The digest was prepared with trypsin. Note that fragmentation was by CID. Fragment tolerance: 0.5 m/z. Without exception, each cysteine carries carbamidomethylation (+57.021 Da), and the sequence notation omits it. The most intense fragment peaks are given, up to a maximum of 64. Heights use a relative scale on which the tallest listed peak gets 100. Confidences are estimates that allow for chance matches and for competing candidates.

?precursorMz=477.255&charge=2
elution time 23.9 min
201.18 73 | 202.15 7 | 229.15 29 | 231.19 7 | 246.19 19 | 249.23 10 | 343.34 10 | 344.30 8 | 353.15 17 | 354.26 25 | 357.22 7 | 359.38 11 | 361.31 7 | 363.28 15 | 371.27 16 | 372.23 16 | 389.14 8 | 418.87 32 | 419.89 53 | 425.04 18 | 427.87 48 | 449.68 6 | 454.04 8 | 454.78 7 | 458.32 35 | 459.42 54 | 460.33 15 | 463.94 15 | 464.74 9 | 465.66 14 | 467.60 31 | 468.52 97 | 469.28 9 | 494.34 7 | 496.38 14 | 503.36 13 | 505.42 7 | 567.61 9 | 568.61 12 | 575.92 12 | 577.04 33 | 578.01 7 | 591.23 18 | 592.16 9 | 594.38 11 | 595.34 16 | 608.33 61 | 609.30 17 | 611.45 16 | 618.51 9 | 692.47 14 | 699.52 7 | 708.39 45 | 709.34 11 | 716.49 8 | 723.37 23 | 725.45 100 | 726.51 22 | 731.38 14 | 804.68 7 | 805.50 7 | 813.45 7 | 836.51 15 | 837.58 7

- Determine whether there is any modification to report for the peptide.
  No.

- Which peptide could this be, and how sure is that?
  DINDHLKV
Conf.: almost certain

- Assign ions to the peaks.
  201.18: a2; 229.15: b2; 246.19: y2; 343.34: b3; 359.38: y3; 363.28: y6++; 418.87: b7++; 419.89: y7++; 458.32: b4; 468.52: precursor-H2O++; 496.38: y4; 594.38: y5-NH3; 595.34: b5; 611.45: y5; 708.39: b6; 709.34: b6 M+1; 725.45: y6; 726.51: y6 M+1; 836.51: b7; 837.58: b7 M+1

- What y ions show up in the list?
  y2, y3, y4, y5, y6 and y7.